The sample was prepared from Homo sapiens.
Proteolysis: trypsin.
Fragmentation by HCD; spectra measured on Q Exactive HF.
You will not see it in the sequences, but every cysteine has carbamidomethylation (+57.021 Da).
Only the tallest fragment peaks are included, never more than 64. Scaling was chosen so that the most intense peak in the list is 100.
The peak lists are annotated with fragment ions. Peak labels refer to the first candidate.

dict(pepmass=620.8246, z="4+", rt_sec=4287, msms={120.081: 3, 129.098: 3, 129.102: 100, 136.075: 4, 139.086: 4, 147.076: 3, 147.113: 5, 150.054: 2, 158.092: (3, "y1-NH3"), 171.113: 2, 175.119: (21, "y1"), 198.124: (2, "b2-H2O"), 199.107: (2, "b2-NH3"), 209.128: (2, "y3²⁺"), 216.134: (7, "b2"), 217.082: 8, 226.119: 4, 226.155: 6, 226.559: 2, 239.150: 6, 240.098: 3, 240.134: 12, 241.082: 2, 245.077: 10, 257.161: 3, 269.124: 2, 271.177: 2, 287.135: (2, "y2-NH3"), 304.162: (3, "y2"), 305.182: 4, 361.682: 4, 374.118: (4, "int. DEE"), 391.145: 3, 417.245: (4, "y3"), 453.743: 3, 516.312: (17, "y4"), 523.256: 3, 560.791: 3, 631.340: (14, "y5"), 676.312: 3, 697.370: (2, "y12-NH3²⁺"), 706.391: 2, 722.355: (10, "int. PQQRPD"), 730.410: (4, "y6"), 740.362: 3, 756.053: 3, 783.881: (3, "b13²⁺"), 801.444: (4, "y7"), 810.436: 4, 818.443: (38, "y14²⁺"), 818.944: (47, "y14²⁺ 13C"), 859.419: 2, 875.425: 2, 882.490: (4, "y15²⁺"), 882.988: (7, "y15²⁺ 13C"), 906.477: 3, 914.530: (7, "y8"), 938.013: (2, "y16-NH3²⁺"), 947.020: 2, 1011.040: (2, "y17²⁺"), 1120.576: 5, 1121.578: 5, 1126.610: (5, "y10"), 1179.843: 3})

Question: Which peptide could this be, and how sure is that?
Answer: SKDEEQKPQQRPDLAVDVLER - confident, 99%

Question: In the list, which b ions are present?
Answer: b2 and b13.

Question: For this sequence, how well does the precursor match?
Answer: The calculated value is m/z 620.8239, and the resulting error is +1.1 ppm.